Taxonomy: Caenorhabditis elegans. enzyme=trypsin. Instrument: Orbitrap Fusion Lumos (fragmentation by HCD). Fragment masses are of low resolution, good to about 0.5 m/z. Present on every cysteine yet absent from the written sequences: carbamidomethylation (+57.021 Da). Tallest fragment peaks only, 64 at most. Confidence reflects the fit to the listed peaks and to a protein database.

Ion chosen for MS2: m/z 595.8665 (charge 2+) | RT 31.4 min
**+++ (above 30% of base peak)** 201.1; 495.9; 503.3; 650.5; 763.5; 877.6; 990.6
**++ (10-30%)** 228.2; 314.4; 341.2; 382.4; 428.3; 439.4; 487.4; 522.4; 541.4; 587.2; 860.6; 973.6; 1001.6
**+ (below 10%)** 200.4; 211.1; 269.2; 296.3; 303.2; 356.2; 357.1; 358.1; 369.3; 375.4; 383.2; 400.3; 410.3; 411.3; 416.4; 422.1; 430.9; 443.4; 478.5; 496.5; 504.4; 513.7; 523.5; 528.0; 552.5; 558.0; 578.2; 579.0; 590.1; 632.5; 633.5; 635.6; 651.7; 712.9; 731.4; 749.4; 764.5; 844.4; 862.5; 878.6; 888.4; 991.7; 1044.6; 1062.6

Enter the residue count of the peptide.
Number of residues: 10.

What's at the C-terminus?
Lysine (K)

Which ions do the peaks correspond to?
303.2 → y2
416.4 → y3
503.3 → y4
650.5 → y5
763.5 → y6
382.4 → y6 2+
877.6 → y7
439.4 → y7 2+
990.6 → y8
495.9 → y8 2+
552.5 → y9 2+
201.1 → b2
314.4 → b3
428.3 → b4
541.4 → b5
888.4 → b8
1044.6 → b9
632.5 → y5-H2O
973.6 → y8-NH3
296.3 → b3-H2O
410.3 → b4-H2O
400.3 → a4
860.6 → y7-NH3 or a8
587.2 → precursor-H2O 2+
504.4 → y4 M+1
764.5 → y6 M+1
878.6 → y7 M+1
991.7 → y8 M+1

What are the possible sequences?
SILNLFSLRK
Probability correct: 0.99
Lower-ranked matches: n/a